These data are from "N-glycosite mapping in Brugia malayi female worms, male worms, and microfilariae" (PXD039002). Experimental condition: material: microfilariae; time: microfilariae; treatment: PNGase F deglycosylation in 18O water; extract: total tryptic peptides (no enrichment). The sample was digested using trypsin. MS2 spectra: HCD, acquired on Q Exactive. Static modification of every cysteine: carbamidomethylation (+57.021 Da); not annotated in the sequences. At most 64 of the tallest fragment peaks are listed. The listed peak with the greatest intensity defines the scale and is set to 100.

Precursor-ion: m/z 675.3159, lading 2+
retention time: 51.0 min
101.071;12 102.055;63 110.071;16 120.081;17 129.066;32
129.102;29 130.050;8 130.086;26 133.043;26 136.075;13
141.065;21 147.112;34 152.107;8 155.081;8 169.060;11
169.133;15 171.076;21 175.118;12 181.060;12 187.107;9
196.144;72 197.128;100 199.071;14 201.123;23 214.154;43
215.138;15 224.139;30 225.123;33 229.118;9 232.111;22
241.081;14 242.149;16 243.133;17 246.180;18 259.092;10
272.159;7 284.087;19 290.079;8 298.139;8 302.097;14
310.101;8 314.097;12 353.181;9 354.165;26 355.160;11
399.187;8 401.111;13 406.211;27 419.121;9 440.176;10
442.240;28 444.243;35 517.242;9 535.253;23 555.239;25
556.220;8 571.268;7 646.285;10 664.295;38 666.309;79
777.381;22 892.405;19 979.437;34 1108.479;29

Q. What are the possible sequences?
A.
  QLESDIEECVK (near certain)

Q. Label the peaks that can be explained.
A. a_1 (101.071), imm(E) (102.055), y_1-H2O (129.102), y_1-NH3 (130.086), imm(C(cam)) (133.043), y_1 (147.112), internal DI-CO (201.123), a_2 (214.154), internal LE-CO (215.138), b_2-H2O (224.139), b_2-NH3 (225.123), internal DI (229.118), internal EE-H2O (241.081), b_2 (242.149), internal LE (243.133), y_2 (246.180), internal EE (259.092), internal EC (290.079), b_3-H2O (353.181), b_3-NH3 (354.165), internal EEC-H2O (401.111), y_3 (406.211), internal EEC (419.121), y_4-H2O (517.242), y_4 (535.253), b_5-H2O (555.239), b_5-NH3 (556.220), y_5-H2O (646.285), y_5 (664.295), parent-H2O++ (666.309), y_6 (777.381), y_7 (892.405), y_8 (979.437), y_9 (1108.479)

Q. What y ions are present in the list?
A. y1, y2, y3, y4, y5, y6, y7, y8 and y9.

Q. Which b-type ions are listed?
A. b2.

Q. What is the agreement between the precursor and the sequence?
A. Calc. m/z 675.3163, error -0.6 ppm.

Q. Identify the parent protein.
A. 26S proteasome regulatory subunit 7 (bma-rpt-1, A0A1U7F1I5), residues 49 to 59.